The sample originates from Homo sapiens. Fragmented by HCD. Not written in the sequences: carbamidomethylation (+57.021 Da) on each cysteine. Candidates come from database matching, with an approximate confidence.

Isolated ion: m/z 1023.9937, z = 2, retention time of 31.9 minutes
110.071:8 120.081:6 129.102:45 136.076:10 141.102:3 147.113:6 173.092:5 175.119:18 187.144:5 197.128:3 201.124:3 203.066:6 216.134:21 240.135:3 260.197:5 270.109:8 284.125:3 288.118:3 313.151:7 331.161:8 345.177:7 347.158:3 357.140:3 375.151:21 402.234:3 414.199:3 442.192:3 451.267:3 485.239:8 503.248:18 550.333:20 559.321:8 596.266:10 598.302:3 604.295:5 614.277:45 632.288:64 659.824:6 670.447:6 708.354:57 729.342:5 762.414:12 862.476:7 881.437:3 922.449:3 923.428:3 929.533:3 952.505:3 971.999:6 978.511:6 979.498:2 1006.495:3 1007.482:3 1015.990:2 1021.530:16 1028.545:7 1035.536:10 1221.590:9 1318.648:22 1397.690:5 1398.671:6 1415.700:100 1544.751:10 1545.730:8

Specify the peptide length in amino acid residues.
The peptide has 18 residues.

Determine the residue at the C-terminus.
R = arginine.

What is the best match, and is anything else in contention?
  ATDSKEPPGELCPDVLYR (prob. 99%)

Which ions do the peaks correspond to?
Y immonium 136.076, b(2) 173.092, y(1) 175.119, internal DS 203.066, internal SK 216.134, b(3)-H2O 270.109, internal PGE 284.125, b(3) 288.118, internal DSK-H2O 313.151, internal DSK 331.161, internal SKE 345.177, a(4) 347.158, b(4)-H2O 357.140, b(4) 375.151, y(3) 451.267, b(5)-H2O 485.239, b(5) 503.248, y(4) 550.333, a(6) 604.295, b(6)-H2O 614.277, b(6) 632.288, y(11)(2+) 659.824, y(12)(2+) 708.354, b(7) 729.342, y(6) 762.414, y(7) 922.449, y(8) 1035.536, y(10) 1221.590, y(11) 1318.648, y(12)-H2O 1397.690, y(12)-NH3 1398.671, y(12) 1415.700, y(13) 1544.751

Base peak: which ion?
m/z: 1415.700 | Ion: y(12) | Description: the last 12 residues (PPGELCPDVLYR), charge 1+

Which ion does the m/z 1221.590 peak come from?
Ion y(10) is the peak at m/z 1221.590: the last 10 residues (GELCPDVLYR), charge 1+.

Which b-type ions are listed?
b2, b3, b4, b5, b6 and b7.